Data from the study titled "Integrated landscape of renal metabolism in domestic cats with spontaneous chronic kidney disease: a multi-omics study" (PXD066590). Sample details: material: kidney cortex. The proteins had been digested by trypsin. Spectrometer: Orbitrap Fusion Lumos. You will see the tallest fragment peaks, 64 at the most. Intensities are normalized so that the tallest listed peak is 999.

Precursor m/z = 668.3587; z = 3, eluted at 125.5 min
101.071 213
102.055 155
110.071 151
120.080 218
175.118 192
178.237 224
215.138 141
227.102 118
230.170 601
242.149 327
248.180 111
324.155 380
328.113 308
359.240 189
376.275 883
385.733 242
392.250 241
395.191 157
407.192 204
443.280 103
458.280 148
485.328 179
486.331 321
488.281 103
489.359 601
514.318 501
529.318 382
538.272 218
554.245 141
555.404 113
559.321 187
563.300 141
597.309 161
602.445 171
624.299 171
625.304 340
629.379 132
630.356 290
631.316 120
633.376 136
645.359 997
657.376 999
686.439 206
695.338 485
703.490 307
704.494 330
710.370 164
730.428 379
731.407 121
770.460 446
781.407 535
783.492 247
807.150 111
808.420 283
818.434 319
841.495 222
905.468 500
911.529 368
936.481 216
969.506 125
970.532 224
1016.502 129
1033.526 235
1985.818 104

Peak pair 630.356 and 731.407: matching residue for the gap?
The interval measures 101.051 and matches threonine (T), residue mass 101.048.

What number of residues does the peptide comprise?
17 residues long.

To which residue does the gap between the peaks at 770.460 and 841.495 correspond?
The two peaks differ by 71.035; this matches alanine (A), residue mass 71.037.

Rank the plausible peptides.
[+229.1629]-DLAQLAEQSSTAAELAR, probability 99%

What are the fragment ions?
101.071 imm. Q, 102.055 imm. E, 175.118 y1, 230.170 whole tag, 359.240 y3, 458.280 b2, 488.281 y4, 529.318 b3, 559.321 y5, 629.379 a4, 630.356 y6, 657.376 b4, 731.407 y7, 770.460 b5, 818.434 y8, 841.495 b6, 905.468 y9, 970.532 b7, 1016.502 y10-NH3, 1033.526 y10